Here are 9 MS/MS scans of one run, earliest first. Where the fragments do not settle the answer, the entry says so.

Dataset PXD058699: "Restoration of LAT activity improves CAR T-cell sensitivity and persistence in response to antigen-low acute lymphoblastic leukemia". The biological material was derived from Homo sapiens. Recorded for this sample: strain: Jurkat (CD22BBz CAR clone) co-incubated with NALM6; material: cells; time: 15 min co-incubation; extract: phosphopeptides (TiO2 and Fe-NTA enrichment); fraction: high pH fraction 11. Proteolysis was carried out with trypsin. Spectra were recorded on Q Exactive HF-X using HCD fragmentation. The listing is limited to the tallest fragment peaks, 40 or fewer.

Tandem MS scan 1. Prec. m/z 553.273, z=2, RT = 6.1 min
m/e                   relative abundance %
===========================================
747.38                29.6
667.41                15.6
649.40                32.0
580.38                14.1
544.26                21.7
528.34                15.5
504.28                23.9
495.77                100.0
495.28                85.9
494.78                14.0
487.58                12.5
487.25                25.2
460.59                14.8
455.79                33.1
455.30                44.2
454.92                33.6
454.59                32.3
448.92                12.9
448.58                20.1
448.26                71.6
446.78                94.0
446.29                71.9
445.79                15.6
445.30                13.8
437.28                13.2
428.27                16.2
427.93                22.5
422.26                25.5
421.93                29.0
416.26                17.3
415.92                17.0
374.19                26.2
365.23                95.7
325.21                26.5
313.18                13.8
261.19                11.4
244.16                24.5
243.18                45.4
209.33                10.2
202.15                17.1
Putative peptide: QK(+4.03)S(+79.97)K(+4.03)T(+79.97)PSR(+6.02), confident, 98%
Annotated peaks:
b2-H2O: 243.18
b2-NH3: 244.16
b2: 261.19
y3: 365.23
y6-H3PO4^2: 374.19
y4-H3PO4: 448.26
p-H3PO4^2: 504.28
p-H2O^2: 544.26
y5-H3PO4: 580.38
y6-H3PO4: 747.38

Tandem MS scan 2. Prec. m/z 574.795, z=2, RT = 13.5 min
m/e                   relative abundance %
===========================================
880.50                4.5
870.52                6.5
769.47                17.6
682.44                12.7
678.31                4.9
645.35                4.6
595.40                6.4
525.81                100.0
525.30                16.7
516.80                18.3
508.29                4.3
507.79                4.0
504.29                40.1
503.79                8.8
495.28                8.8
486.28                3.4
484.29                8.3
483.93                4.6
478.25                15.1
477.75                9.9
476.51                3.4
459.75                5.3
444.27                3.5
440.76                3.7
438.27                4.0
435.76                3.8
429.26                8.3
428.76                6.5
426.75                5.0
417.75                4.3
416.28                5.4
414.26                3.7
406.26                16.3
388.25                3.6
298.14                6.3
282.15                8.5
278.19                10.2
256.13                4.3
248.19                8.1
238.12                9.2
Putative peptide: T(+79.97)PTSSGK(+4.03)PSAK(+4.03), confident, 99%
Annotated peaks:
PSA-H2O internal: 238.12
PSA internal: 256.13
b3-H3PO4: 282.15
y4-H2O: 388.25
y4: 406.26
y9-H2O^2: 426.75
y9^2: 435.76
y10^2: 484.29
p-H3PO4^2: 525.81
y6: 595.40
b7-H3PO4: 645.35
y7: 682.44
y8: 769.47
y9: 870.52

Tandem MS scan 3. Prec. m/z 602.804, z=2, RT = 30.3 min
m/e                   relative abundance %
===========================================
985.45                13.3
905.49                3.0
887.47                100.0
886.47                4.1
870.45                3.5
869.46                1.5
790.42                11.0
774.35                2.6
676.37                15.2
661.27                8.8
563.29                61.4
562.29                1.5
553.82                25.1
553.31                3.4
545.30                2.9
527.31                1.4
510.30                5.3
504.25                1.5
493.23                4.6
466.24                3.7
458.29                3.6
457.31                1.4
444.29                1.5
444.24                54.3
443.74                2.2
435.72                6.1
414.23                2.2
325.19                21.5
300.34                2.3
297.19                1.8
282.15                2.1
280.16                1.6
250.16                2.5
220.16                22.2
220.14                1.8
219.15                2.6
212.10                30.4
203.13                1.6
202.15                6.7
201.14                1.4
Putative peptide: SK(+4.03)PNLPSES(+79.97)R(+6.02), leaning, 80% or SK(+4.03)PNLPS(+79.97)ESR(+6.02), doubtful, 20%
Annotated peaks under the best match:
b2-H2O: 202.15
b2-NH3: 203.13
PN internal: 212.10
b2: 220.16
y2-H3PO4: 250.16
y5-H3PO4^2: 282.15
PNL internal: 325.19
b4-NH3: 414.23
y8-H3PO4^2: 444.24
y4-H3PO4: 466.24
y8^2: 493.23
y9-H3PO4^2: 510.30
b5-NH3: 527.31
p-H3PO4^2: 553.82
y5-H3PO4: 563.29
y5: 661.27
y6-H3PO4: 676.37
y6: 774.35
y7-H3PO4: 790.42
y8-H3PO4: 887.47
y8: 985.45

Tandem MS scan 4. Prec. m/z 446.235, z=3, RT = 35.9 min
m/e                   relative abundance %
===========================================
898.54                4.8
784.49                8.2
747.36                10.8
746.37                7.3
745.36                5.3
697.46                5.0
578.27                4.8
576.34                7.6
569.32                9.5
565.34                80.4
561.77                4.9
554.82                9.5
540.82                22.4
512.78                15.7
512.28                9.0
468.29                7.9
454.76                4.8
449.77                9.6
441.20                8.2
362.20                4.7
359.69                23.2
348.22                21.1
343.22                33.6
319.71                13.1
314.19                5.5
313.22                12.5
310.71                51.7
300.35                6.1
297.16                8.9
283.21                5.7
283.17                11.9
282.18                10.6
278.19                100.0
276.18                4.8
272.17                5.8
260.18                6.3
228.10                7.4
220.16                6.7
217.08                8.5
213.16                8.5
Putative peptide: SAS(+79.97)LNSK(+4.03)PSSLR(+6.02), confident, 98%
Annotated peaks:
b3-H3PO4: 228.10
y5^2: 283.17
y8^2: 449.77
y4: 468.29
y10-H3PO4^2: 540.82
y5: 565.34
y11-H3PO4^2: 576.34
y6: 697.46
y7: 784.49
y8: 898.54

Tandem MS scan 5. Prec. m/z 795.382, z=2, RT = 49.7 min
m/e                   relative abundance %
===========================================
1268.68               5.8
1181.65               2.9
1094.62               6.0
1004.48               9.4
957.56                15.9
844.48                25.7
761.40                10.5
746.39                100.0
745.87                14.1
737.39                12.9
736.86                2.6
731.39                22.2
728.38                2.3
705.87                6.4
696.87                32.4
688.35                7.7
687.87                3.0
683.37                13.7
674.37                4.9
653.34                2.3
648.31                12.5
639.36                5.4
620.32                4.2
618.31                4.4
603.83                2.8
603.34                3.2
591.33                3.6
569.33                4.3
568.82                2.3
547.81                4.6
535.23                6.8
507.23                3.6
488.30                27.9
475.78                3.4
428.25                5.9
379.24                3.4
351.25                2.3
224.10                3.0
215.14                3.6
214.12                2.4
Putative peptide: GS(+79.97)PSSHLLGADHGLR(+6.02), confident, 99%
Annotated peaks:
b3-H3PO4: 224.10
y3: 351.25
y4: 488.30
b6-H3PO4: 535.23
y10^2: 547.81
y11^2: 591.33
y5: 603.34
b7-H3PO4: 648.31
y6: 674.37
y13^2: 683.37
y7: 731.39
p-H3PO4^2: 746.39
b8-H3PO4: 761.40
y8: 844.48
y9: 957.56
b11-H3PO4: 1004.48
y10: 1094.62
y11: 1181.65
y12: 1268.68

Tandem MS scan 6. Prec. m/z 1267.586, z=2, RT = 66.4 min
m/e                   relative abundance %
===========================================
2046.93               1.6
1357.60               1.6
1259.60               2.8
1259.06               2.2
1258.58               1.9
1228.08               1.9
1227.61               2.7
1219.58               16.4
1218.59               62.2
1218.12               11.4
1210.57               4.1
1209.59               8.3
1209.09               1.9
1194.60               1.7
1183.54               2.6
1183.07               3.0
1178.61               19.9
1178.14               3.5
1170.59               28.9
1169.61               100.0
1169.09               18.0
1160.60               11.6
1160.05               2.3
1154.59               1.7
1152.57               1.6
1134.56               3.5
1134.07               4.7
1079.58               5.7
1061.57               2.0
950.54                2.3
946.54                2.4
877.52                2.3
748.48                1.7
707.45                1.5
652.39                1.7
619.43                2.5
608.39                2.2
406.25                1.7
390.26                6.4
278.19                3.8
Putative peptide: VQR(+6.02)PK(+4.03)EES(+79.97)S(+79.97)EDENEVSNILR(+6.02), confident, 99%
Annotated peaks:
b3: 390.26
y5: 608.39
b5: 619.43
y6: 707.45
b6: 748.48
b7: 877.52
b8-H3PO4: 946.54
y8: 950.54
y9-H2O: 1061.57
y9: 1079.58
y10: 1194.60
p-H3PO4^2: 1218.59
p-H2O^2: 1258.58
p-NH3^2: 1259.06
b11-H3PO4: 1357.60
y17-H3PO4: 2046.93

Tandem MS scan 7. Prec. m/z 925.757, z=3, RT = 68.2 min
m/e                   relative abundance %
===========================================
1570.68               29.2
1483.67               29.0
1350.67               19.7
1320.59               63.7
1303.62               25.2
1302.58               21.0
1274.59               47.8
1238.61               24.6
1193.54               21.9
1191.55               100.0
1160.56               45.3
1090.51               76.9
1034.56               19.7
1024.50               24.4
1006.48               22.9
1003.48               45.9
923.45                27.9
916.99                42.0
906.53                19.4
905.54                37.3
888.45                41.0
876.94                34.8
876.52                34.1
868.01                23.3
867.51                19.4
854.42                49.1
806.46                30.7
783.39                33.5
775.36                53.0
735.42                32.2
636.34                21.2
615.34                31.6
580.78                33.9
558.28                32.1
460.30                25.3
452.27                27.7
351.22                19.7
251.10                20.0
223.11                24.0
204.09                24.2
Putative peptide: ITR(+6.02)T(+79.97)PQASTYSYETSDLC(+57.02)YTAEK(+4.03), tentative, 60% or IT(+79.97)R(+6.02)TPQASTYSYETSDLC(+57.02)YTAEK(+4.03), doubtful, 35%
Annotated peaks under the best match:
YS-CO internal: 223.11
YS internal: 251.10
y3: 351.22
y4: 452.27
b4-H3PO4: 460.30
b4: 558.28
y5: 615.34
y6: 775.36
b6: 783.39
b7: 854.42
y7: 888.45
b8-H2O: 923.45
y8: 1003.48
b9-H2O: 1024.50
y9: 1090.51
y10: 1191.55
b11-H2O: 1274.59
y11-H2O: 1302.58
y11: 1320.59
y12: 1483.67
y13: 1570.68

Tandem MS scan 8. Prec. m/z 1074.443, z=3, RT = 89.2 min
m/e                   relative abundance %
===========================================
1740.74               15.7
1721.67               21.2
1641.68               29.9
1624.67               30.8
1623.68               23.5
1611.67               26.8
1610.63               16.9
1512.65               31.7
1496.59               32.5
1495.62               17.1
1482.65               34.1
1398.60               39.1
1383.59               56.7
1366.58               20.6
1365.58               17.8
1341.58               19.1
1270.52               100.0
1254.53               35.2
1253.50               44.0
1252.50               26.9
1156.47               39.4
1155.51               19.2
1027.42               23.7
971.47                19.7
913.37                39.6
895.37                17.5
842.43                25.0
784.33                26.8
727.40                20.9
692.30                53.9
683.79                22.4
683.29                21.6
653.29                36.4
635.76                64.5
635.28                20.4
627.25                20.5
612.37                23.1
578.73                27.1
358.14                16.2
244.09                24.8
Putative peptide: EGHSLEMENENLVENGADS(+79.97)DEDDNSFLK(+4.03), confident, 99%
Annotated peaks:
EN internal: 244.09
NEN internal: 358.14
b10^2: 578.73
y5: 612.37
y10^2: 627.25
b6-H2O: 635.28
b11^2: 635.76
b6: 653.29
b12-H2O^2: 683.29
b12-NH3^2: 683.79
b12^2: 692.30
y6: 727.40
b7: 784.33
y7: 842.43
b8-H2O: 895.37
b8: 913.37
y8: 971.47
b9: 1027.42
y10-H3PO4: 1155.51
b10: 1156.47
b11-H2O: 1252.50
y10: 1253.50
b11: 1270.52
y12-H3PO4: 1341.58
b12-H2O: 1365.58
b12-NH3: 1366.58
b12: 1383.59
y13-H3PO4: 1398.60
b13: 1482.65
y13: 1496.59
y14-H3PO4: 1512.65
y14: 1610.63
b14: 1611.67
y15-H3PO4: 1641.68
y15-H2O: 1721.67
y16-H3PO4: 1740.74

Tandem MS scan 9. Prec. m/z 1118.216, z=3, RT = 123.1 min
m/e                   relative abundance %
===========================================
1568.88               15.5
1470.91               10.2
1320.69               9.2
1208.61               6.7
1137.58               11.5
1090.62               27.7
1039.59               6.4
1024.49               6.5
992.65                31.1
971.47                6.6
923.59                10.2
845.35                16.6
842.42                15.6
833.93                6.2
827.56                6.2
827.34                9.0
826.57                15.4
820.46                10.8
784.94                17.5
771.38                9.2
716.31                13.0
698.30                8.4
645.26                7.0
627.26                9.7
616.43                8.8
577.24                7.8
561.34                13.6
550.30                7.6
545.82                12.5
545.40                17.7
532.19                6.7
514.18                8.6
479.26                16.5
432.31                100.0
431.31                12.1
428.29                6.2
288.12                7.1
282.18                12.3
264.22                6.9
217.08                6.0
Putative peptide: SEAEDLAEPLSSTEGVAPLS(+79.97)QAPS(+79.97)PLAIPAIK(+4.03), fairly confident, 90%
Annotated peaks:
b2: 217.08
y2: 264.22
APL internal: 282.18
b3: 288.12
y4: 432.31
b5-H2O: 514.18
b5: 532.19
y5: 545.40
y10^2: 545.82
PLS(+79.97)QA internal: 577.24
y6: 616.43
b6-H2O: 627.26
b7-H2O: 698.30
b7: 716.31
y15-H3PO4^2: 784.94
y16-H3PO4^2: 820.46
y8: 826.57
b8-H2O: 827.34
y15^2: 833.93
b8: 845.35
y10-H3PO4: 992.65
y10: 1090.62
y15-H3PO4: 1568.88